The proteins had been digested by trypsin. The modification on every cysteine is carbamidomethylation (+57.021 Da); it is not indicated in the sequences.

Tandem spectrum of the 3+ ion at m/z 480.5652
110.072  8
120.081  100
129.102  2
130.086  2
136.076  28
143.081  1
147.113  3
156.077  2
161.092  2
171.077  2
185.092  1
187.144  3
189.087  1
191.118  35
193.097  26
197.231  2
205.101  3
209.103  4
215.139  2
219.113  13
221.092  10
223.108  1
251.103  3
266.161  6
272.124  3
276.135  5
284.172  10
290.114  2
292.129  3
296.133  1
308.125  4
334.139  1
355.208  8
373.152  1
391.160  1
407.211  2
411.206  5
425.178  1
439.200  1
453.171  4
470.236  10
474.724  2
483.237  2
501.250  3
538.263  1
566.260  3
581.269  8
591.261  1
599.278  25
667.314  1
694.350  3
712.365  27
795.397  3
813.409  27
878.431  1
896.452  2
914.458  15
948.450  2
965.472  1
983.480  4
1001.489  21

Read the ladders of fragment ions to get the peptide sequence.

Precursor (3+) at m/z 480.5652: neutral mass 1438.674 Da.

The y ions, taken from the C-terminus, build up from water plus a proton (19.018):
y1 147.113: +128.095 = K
y2 284.172: +137.059 = H
y3 355.208: +71.036 = A
y4 470.236: +115.028 = D
y5 599.278: +129.042 = E
y6 712.365: +113.087 = L/I
y7 813.409: +101.044 = T
y8 914.458: +101.049 = T
y9 1001.489: +87.031 = S
Step from the final y ion to the whole peptide (MH+): 438.19 = a gap that this step does not resolve

The b-ion series, read from the N-terminus, with a start of 1.007 (one proton):
b2 219.113: +218.106 = a mass that would fit A + F
b3 276.135: +57.022 = G
b4 439.200: +163.065 = Y

Together the steps give [218.106]GYSTTLEDAHK, with each open stretch written as its mass. Each L may be isoleucine.

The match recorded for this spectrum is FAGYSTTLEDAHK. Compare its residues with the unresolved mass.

- FA: calculated 218.106, observed 218.106
The peptide's calculated mass is 1438.673 Da.

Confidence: 99%
Interpreted peaks: 110.072 is imm(H), 120.081 is imm(F), 129.102 is y1-18, 130.086 is y1-17, 136.076 is imm(Y), 147.113 is y1, 161.092 is internal ST-28, 171.077 is internal ST-18, 187.144 is internal TL-28, 189.087 is internal ST, 191.118 is a2, 193.097 is internal GY-28, 209.103 is internal AH, 215.139 is internal TL, 219.113 is b2, 221.092 is internal GY, 223.108 is internal YS-28, 251.103 is internal YS, 266.161 is y2-18, 276.135 is b3, 284.172 is y2, 290.114 is internal GYS-18, 292.129 is internal AGY, 308.125 is internal GYS, 355.208 is y3, 407.211 is y7^2, 411.206 is a4, 439.200 is b4, 453.171 is internal EDAH, 470.236 is y4, 501.250 is y9^2, 581.269 is y5-18, 599.278 is y5, 694.350 is y6-18, 712.365 is y6, 795.397 is y7-18, 813.409 is y7, 896.452 is y8-18, 914.458 is y8, 983.480 is y9-18, 1001.489 is y9